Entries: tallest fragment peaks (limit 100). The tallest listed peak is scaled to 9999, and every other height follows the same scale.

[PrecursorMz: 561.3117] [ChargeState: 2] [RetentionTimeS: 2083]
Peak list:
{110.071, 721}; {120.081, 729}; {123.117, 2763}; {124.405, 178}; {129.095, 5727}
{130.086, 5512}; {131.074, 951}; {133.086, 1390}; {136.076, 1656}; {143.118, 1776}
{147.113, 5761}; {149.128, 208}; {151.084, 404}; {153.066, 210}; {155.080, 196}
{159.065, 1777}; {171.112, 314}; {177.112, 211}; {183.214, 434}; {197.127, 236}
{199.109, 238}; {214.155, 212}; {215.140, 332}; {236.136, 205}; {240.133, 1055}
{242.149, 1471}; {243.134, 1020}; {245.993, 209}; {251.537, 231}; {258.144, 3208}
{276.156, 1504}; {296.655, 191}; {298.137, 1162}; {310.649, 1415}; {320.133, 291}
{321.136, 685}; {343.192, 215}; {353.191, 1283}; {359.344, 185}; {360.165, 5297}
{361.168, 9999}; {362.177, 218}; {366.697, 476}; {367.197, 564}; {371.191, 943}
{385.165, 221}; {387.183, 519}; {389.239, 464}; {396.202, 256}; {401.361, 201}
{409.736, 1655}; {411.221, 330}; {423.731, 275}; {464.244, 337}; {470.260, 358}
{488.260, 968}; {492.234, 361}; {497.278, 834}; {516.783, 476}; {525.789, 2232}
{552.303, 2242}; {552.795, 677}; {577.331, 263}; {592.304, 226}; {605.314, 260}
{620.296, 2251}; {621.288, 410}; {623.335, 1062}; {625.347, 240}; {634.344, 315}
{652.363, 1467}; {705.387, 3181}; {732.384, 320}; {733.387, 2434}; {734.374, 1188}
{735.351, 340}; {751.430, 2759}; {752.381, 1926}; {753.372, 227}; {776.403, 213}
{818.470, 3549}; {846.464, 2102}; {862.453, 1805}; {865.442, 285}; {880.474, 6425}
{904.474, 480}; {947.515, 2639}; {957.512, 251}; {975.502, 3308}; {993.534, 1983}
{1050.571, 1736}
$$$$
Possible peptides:
- AVAEVAGYITK: 0.25
- AVAVEAGYITK: 0.20
- another sequence or form: 0.55
Two adjacent residues could be the other way round.
Peaks accounted for, assuming the first:
mz,ion
130.09,y1-NH3+
136.08,imm. Y
143.12,a2+
147.11,y1+
171.11,b2+
214.16,a3+
242.15,b3+
371.19,b4+
470.26,b5+
516.78,y10-H2O++
525.79,y10++
552.30,prec-H2O++
552.80,prec-NH3++
634.34,y6-H2O+
652.36,y6+
751.43,y7+
862.45,y8-H2O+
880.47,y8+
947.52,a10+
957.51,b10-H2O+
975.50,b10+
1050.57,y10+

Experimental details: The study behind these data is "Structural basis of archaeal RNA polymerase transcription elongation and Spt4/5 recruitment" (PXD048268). The sample was sourced from Pyrococcus furiosus. His-tag pulldown on MagneHis beads from lysed cells, acetone precipitation, SDS-PAGE with 23 gel slices, in-gel trypsin digestion, C18 nanoLC, Q Exactive HF DDA Top30; Mascot-merged results per lane. Sample conditions: material: His-tag affinity eluate from cell lysate; genotype: His-tagged rpoD (RNA polymerase subunit D); treatment: pulldown bait: His-tagged RNA polymerase; time: 12 hours growth; medium: half-strength SME with yeast extract, peptone, pyruvate; setting: 95 °C, anaerobic. Cleaved with trypsin. The instrument used was Q Exactive HF.